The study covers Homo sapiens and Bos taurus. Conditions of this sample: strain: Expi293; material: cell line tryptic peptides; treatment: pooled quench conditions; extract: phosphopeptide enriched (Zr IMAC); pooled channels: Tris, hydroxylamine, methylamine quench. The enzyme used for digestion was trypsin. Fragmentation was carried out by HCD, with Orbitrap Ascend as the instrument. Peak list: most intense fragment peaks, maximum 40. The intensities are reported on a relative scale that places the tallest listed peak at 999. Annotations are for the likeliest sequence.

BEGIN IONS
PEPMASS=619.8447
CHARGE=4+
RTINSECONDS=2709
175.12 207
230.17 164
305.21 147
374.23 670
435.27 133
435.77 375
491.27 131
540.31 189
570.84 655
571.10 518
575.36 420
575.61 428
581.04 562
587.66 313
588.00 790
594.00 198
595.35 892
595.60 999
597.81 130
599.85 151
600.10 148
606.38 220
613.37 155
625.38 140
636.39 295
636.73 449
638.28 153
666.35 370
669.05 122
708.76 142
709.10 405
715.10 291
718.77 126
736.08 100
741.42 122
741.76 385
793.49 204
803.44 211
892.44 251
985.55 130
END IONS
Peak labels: y(1) (175.12), y(8)++ (606.38), y(10)+++ (581.04), y(12)+++ (669.05), b(3)-H3PO4 (638.28), prec-H3PO4++++ (595.35), intact tag (305.21), prec-H3PO4++++ 13C (595.60)
Best match: [TMTpro]-S[Phospho]PS[Phospho]PK[TMTpro]PTK[TMTpro]VHIGR
Match confidence: 90%
Mods: a TMTpro tag on the N-terminus, phosphorylation on S1, phosphorylation on S3, a TMTpro tag on K5 and a TMTpro tag on K8; Molecular formula: C86[13C]21H183N23[15N]6O32P2; Bonds covered: 4 of 12; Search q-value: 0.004; Observed mass: 2475.350 Da; Residues the ladder does not order: P2-S3, P4-K5, P6-G12